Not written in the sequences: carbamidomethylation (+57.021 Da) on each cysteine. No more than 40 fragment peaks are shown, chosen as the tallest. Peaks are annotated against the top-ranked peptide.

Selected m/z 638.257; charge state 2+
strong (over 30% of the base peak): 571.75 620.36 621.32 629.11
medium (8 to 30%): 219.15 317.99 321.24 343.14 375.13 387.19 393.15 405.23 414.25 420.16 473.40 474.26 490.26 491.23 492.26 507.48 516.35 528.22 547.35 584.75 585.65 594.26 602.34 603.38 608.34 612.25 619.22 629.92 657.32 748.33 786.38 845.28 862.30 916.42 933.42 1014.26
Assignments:
490.26  y4
619.22  y5 +E
748.33  y6 +E
862.30  y7 +N
933.42  y8 +A
343.14  b3 +NEV
414.25  b4 +A
528.22  b5 +N
657.32  b6 +E
786.38  b7 +E
845.28  y7-NH3
629.11  parent-H2O²⁺
Hits:
- NEVANEENNQD (99%)
Modifications: none
Chemical formula: C48H74N16O25
Calculated monoisotopic mass: 1274.5011 Da
Intensity explained: 28%
Bonds covered: 5 of 10
Cleavage: one end was not made by the enzyme

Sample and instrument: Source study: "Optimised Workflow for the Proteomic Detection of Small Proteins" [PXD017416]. The material is from Bacillus subtilis subsp. subtilis str. 168. Sample conditions: strain: 168 trp+; material: cells; extract: trypsin digest; method: LTQ Orbitrap Elite, CID. For digestion, trypsin was used. The method of fragmentation was CID. Expect fragment mass errors of up to 0.5 m/z.